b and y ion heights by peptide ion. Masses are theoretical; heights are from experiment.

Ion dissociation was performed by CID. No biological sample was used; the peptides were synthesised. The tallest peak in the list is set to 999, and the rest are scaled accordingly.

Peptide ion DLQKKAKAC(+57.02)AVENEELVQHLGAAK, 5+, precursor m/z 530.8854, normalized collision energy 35
218.15 10 y_2
229.12 30 b_2
275.16 20 y_8^3+
298.68 20 y_6^2+
312.86 40 y_9^3+
342.71 10 b_6^2+
346.21 70 y_4
355.87 20 y_10^3+
357.18 30 b_3
362.71 150 y_7^2+
372.21 80 b_10^3+
398.89 30 y_11^3+
405.23 230 b_11^3+
406.75 40 b_7^2+
412.24 519 y_8^2+
436.90 130 y_12^3+
442.27 60 b_8^2+
448.24 280 b_12^3+
459.29 50 y_5
468.78 999 y_9^2+
479.92 30 y_13^3+
485.27 30 b_4
486.26 70 b_13^3+
512.94 30 y_14^3+
522.29 40 b_9^2+
533.31 10 y_10^2+
557.81 280 b_10^2+
572.29 430 b_15^3+
589.96 20 y_16^3+
596.35 140 y_6
597.83 180 y_11^2+
607.34 460 b_11^2+
609.98 80 b_16^3+
613.37 60 b_5
643.00 20 b_17^3+
654.85 509 y_12^2+
656.34 140 y_18^3+
671.86 370 b_12^2+
680.02 30 y_19^3+
719.37 450 y_13^2+
724.41 110 y_7
728.88 280 b_13^2+
731.38 20 b_19^3+
768.90 20 y_14^2+
793.40 200 b_14^2+
811.76 20 b_22^3+
823.48 30 y_8
857.93 150 b_15^2+
914.47 20 b_16^2+

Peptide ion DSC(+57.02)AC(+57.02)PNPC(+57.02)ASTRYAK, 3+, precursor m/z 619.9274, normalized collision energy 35
363.10 50 b_3
434.13 50 b_4
527.26 30 y_9^2+
584.28 30 y_10^2+
594.16 100 b_5
632.81 799 y_11^2+
712.82 699 y_12^2+
748.34 999 y_13^2+
828.36 320 y_14^2+
856.33 10 b_15^2+

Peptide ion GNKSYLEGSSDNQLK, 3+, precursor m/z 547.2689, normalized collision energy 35
172.07 20 b_2
251.65 20 y_4^2+
260.20 140 y_2
300.17 100 b_3
309.17 90 y_5^2+
332.18 150 b_6^2+
352.68 200 y_6^2+
387.20 260 b_4
388.26 350 y_3
396.20 709 y_7^2+
424.71 979 y_8^2+
468.72 500 b_9^2+
489.23 490 y_9^2+
502.30 280 y_4
512.24 470 b_10^2+
550.26 40 b_5
569.75 240 b_11^2+
617.33 739 y_5
626.78 310 b_12^2+
663.35 649 b_6
670.82 110 y_12^2+
690.80 280 b_13^2+
704.36 909 y_6
734.87 120 y_13^2+
747.35 999 b_14^2+
791.39 340 y_7
792.39 939 b_7
848.41 679 y_8
849.41 470 b_8
936.44 80 b_9
977.45 70 y_9

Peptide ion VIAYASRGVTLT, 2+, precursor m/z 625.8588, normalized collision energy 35
213.16 38 b_2
233.15 63 y_2
284.20 25 b_3
334.20 215 y_3
447.26 25 b_4
459.26 25 b_9^2+
484.26 38 y_9^2+
490.29 63 y_5
509.79 164 b_10^2+
518.30 63 b_5
519.78 51 y_10^2+
566.33 379 b_11^2+
576.32 13 y_11^2+
605.33 13 b_6
646.39 38 y_6
733.42 101 y_7
761.43 126 b_7
804.46 89 y_8
818.45 38 b_8
917.52 999 b_9
967.52 101 y_9
1018.57 316 b_10
1038.56 164 y_10
1131.65 38 b_11

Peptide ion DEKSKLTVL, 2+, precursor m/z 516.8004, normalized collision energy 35
231.17 116 y_2
245.08 179 b_2
332.22 21 y_3
351.20 21 b_6^2+
373.17 63 b_3
394.77 473 y_7^2+
401.72 42 b_7^2+
445.30 32 y_4
451.25 631 b_8^2+
459.29 999 y_8^2+
460.20 210 b_4
573.40 84 y_5
588.30 63 b_5
660.43 358 y_6
701.38 126 b_6
788.52 210 y_7
802.43 179 b_7
901.50 116 b_8

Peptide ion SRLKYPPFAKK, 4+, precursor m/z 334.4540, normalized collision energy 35
147.11 230 y_1
165.11 10 y_4^3+
173.63 30 y_3^2+
179.12 10 b_3^2+
197.46 20 y_5^3+
216.80 20 b_5^3+
229.81 120 y_6^3+
243.16 70 b_4^2+
244.14 200 b_2
247.16 30 y_4^2+
249.15 40 b_6^3+
275.21 80 y_2
281.50 20 b_7^3+
284.17 310 y_7^3+
295.69 130 y_5^2+
324.70 939 b_5^2+
326.86 100 y_8^3+
344.21 659 y_6^2+
346.24 420 y_3
357.22 140 b_3
364.56 60 y_9^3+
373.22 999 b_6^2+
396.90 50 b_10^3+
416.59 330 y_10^3+
421.75 929 b_7^2+
425.74 260 y_7^2+
485.32 290 b_4
493.31 210 y_4
495.28 260 b_8^2+
530.80 60 b_9^2+
590.37 180 y_5
648.38 20 b_5

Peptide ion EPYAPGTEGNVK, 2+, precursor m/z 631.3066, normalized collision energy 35
324.17 10 y_6^2+
401.21 180 y_8^2+
417.25 40 y_4
436.73 90 y_9^2+
461.20 20 b_4
518.26 50 y_10^2+
546.29 40 y_5
647.34 20 y_6
704.36 40 y_7
801.41 999 y_8
872.45 60 y_9
1035.51 20 y_10

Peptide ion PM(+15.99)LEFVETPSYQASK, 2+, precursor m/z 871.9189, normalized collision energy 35
245.10 30 b_2
305.18 40 y_3
358.18 120 b_3
390.70 30 y_7^2+
433.24 50 y_4
441.22 50 y_8^2+
487.22 250 b_4
505.74 10 y_9^2+
596.30 50 y_5
628.81 30 y_11^2+
634.29 210 b_5
683.34 50 y_6
693.33 20 y_12^2+
733.36 300 b_6
749.87 40 y_13^2+
780.39 989 y_7
823.39 60 y_14^2+
862.40 769 b_7
881.44 639 y_8
963.45 300 b_8
1010.48 999 y_9
1060.50 10 b_9
1109.55 619 y_10
1147.53 20 b_10
1256.62 629 y_11
1310.60 50 b_11
1385.66 200 y_12
1438.66 60 b_12
1498.74 290 y_13
1509.69 40 b_13
1596.73 40 b_14

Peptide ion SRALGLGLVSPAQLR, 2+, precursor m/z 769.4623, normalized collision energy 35
244.14 118 b_2
288.20 47 y_2
315.18 59 b_3
328.20 47 b_7^2+
384.74 82 b_8^2+
385.73 35 y_7^2+
416.26 47 y_3
428.26 94 b_4
434.27 24 b_9^2+
442.27 82 y_8^2+
470.78 47 y_9^2+
477.79 999 b_10^2+
485.28 106 b_5
487.30 71 y_4
526.32 47 b_11^2+
527.32 59 y_10^2+
561.84 35 b_12^2+
584.35 353 y_5
598.37 212 b_6
612.38 47 y_12^2+
625.86 71 b_13^2+
647.90 71 y_13^2+
655.39 599 b_7
671.38 576 y_6
682.41 94 b_14^2+
725.95 200 y_14^2+
770.45 24 y_7
867.54 564 b_9
883.54 247 y_8
940.56 940 y_9
954.57 599 b_10
1051.63 235 b_11
1053.64 270 y_10
1110.66 564 y_11
1122.66 212 b_12
1223.75 270 y_12
1250.72 270 b_13
1294.78 517 y_13
1363.81 353 b_14

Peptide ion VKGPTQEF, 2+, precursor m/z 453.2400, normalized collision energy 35
166.09 240 y_1
228.17 340 b_2
285.19 20 b_3
295.13 60 y_2
370.70 110 b_7^2+
423.19 60 y_3
483.29 70 b_5
524.24 20 y_4
611.35 220 b_6
621.29 50 y_5
678.31 999 y_6
740.39 430 b_7
806.40 90 y_7